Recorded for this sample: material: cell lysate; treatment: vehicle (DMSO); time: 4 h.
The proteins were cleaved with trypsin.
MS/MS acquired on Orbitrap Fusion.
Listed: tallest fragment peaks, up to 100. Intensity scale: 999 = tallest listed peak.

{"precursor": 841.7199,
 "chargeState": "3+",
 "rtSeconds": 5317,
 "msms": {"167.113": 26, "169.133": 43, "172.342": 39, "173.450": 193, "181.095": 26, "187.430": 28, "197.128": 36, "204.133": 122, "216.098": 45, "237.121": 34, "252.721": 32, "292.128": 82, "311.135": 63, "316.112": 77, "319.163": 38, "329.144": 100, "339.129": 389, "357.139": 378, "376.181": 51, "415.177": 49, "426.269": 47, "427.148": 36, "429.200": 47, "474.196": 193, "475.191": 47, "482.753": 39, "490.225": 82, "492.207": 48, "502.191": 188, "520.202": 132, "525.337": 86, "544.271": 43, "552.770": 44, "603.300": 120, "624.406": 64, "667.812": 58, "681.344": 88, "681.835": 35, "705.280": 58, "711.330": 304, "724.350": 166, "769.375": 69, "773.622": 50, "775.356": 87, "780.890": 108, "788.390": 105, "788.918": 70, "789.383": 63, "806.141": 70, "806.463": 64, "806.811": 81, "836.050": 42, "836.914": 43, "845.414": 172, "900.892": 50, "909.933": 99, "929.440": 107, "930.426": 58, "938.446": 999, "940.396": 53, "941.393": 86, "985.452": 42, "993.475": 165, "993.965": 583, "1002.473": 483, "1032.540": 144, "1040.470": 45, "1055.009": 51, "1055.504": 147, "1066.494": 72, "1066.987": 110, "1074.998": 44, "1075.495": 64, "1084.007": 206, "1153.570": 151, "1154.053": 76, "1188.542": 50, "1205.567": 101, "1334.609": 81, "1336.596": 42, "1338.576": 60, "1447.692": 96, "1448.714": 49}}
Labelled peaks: {"y2 +GK": 204.13, "y3 +D": 319.16, "y4 +G": 376.18, "y5 +N": 490.23, "y6 +I": 603.30, "y8 +GD": 775.36, "y11^2 +SNK": 552.77, "y12 +T": 1205.57, "y13 +E": 1334.61, "y13^2": 667.81, "y14 +L": 1447.69, "y14^2": 724.35, "y15^2 +I": 780.89, "y16^2 +E": 845.41, "y17^2 +E": 909.93, "y18^2 +G": 938.45, "y19^2 +Q": 1002.47, "y20^2 +Y": 1084.01, "b4": 357.14, "b5 +Y": 520.20, "b7 +QG": 705.28, "y12-NH3": 1188.54, "y18-H2O^2": 929.44, "y19-H2O^2": 993.48, "y19-NH3^2": 993.97, "y20-H2O^2": 1075.00, "y20-NH3^2": 1075.50, "b4-H2O": 339.13, "b5-H2O": 502.19, "a4": 329.14, "a5": 492.21, "p-NH3^3": 836.05, "int YQ": 292.13, "int GEE": 316.11}
Assignment: [Gln->pyro-Glu]-QSGTYQGEEILETSNKGDINGDGK (confidence 0.99)
Formula: C104H163N29O44 | Precursor mass error: -1.2 ppm | Backbone bonds with an ion: 16 of 23 | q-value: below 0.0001 | From protein: D-galactose/methyl-galactoside binding periplasmic protein MglB (ABID13_000051, A0A3E2VFC3) | Protein's organism: Enterocloster citroniae | Observed mass: 2522.138 Da | Order not fixed by the main ion series: Q1-T4, S14-K16, G17-D18, G23-K24